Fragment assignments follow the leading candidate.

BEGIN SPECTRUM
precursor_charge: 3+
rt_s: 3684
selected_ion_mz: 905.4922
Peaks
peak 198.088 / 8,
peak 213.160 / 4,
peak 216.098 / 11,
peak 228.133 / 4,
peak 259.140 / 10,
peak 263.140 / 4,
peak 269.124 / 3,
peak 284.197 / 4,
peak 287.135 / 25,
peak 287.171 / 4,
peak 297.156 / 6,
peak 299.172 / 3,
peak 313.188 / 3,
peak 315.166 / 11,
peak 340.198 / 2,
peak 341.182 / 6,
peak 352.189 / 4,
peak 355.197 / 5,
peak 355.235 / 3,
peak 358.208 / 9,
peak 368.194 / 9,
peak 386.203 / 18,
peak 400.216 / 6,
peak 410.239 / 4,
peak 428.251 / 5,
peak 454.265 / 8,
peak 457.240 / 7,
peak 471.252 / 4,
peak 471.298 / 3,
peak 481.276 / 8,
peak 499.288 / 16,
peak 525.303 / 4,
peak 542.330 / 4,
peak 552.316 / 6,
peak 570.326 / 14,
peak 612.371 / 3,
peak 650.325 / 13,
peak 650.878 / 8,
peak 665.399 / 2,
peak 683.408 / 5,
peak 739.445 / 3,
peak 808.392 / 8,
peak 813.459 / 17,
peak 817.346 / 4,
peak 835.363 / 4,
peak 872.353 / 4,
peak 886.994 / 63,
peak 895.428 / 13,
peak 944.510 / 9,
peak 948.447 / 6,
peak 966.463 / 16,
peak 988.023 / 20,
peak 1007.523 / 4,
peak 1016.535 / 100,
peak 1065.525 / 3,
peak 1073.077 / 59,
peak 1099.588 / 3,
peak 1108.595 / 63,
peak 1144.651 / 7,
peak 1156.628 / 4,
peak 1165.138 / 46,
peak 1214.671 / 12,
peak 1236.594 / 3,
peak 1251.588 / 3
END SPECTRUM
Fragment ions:
1144.651 → y11
650.878 → y12 2+ +R
813.459 → y15 2+ +PVE
886.994 → y16 2+ +F
944.510 → y17 2+ +D
988.023 → y18 2+ +S
1016.535 → y19 2+ +G
1073.077 → y20 2+ +L
1108.595 → y21 2+ +A
1165.138 → y22 2+ +L
1214.671 → y23 2+ +V
216.098 → b3 +ASG
287.135 → b4 +A
386.203 → b5 +V
499.288 → b6 +L
570.326 → b7 +A
683.408 → b8 +L
1007.523 → y19-H2O 2+
1099.588 → y21-H2O 2+
1156.628 → y22-NH3 2+
198.088 → b3-H2O
269.124 → b4-H2O
368.194 → b5-H2O
481.276 → b6-H2O
552.316 → b7-H2O
665.399 → b8-H2O
259.140 → a4
358.208 → a5
542.330 → a7
213.160 → int. VL
228.133 → int. GAV
284.197 → int. AVL
315.166 → int. SGAV
355.235 → int. AVLA
Peptide candidates:
1. ASGAVLALGSDFPVERPNVLAGLYAAR | fairly confident
Formula: C122H196N34O36; Mass error: -0.1 ppm; Matched intensity: 79%; Taxon: Myxococcus xanthus

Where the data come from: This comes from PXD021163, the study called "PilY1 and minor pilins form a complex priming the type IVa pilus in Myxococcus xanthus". Sample organism: Myxococcus xanthus DK 1622. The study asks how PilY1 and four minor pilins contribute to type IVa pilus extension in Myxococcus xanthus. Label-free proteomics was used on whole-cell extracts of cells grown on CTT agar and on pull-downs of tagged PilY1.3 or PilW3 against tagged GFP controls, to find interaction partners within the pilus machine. Experimental condition: strain: DK1622 derivative. Digestion was done with trypsin. Note that the instrument was Q Exactive.